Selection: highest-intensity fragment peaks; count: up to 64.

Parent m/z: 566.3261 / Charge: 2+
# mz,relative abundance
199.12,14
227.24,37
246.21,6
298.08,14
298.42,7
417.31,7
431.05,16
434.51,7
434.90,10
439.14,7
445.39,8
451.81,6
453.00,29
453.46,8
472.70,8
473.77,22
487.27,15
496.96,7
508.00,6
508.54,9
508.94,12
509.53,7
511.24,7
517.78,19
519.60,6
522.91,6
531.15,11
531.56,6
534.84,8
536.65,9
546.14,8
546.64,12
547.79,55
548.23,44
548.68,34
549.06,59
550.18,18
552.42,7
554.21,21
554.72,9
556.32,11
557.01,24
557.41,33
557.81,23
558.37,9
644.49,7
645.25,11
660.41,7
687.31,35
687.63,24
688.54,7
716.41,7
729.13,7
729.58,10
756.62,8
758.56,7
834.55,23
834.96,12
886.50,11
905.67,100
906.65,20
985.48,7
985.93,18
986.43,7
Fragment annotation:
246.21 → y2
487.27 → y4
687.31 → y6
834.55 → y7
905.67 → y8
453.46 → y8(2+)
227.24 → b2
298.08 → b3
445.39 → b4
645.25 → b6
758.56 → b7
886.50 → b8
985.48 → b9
199.12 → a2
417.31 → a4
557.41 → parent-H2O(2+)
906.65 → y8 13C
Likeliest peptide: PEAFAELKVK (prob. 0.99)
Molecular formula: C53H86N12O15
Error: +3.6 ppm
Cleavage: one end was not made by the enzyme

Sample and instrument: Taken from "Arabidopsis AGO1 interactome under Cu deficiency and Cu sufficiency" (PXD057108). The sample derives from Arabidopsis thaliana. Seedlings grown 12 days on Cu-sufficient or Cu-deficient plates; TST-AGO1 complexes purified on Strep-Tactin XT; short SDS-PAGE, in-gel trypsin digestion, C18 desalting; nanoLC C18 60 min gradient, Orbitrap Fusion positive DDA Top50 with CID ion-trap MS/MS. Experimental condition: strain: Col-0; material: seedlings; time: 12 days growth; extract: Strep-Tactin affinity purification of TST-AGO1 complexes. Cleaved with trypsin. Instrument: Orbitrap Fusion (fragmentation by CID). Expect fragment mass errors of up to 0.5 m/z.